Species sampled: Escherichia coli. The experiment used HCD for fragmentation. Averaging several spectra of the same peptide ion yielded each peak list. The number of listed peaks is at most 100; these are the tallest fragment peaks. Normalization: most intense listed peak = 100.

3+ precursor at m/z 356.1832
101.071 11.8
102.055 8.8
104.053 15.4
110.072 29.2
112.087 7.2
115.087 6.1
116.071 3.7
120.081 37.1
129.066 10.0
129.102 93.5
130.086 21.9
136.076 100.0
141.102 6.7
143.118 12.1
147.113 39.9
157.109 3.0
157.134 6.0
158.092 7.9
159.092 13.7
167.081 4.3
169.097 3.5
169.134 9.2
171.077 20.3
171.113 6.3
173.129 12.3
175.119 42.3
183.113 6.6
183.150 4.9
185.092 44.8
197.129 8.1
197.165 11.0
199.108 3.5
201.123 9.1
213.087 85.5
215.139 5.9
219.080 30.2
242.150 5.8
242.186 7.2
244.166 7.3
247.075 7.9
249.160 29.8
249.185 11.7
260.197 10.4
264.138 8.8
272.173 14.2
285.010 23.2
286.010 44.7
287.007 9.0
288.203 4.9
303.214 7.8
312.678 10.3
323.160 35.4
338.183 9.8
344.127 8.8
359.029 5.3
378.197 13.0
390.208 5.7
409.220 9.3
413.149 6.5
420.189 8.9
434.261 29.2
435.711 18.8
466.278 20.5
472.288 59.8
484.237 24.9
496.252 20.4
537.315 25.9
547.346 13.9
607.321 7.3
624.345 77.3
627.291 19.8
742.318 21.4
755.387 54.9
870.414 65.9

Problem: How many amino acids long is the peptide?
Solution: Residue count: 9.

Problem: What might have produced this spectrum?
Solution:
#1 VPDMSAYRK: confident, 99%

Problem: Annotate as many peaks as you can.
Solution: immonium M (104.053) | immonium R-NH3 (112.087) | y1-H2O+ (129.102) | y1-NH3+ (130.086) | immonium Y (136.076) | y1+ (147.113) | a2+ (169.134) | b2+ (197.129) | y2+ (303.214) | y5++ (312.678) | y8+++ (323.160) | int PDM (344.127) | y6++ (378.197) | y7++ (435.711) | y3+ (466.278) | y8++ (484.237) | y4+ (537.315) | y5-NH3+ (607.321) | y5+ (624.345) | y6+ (755.387) | y7+ (870.414)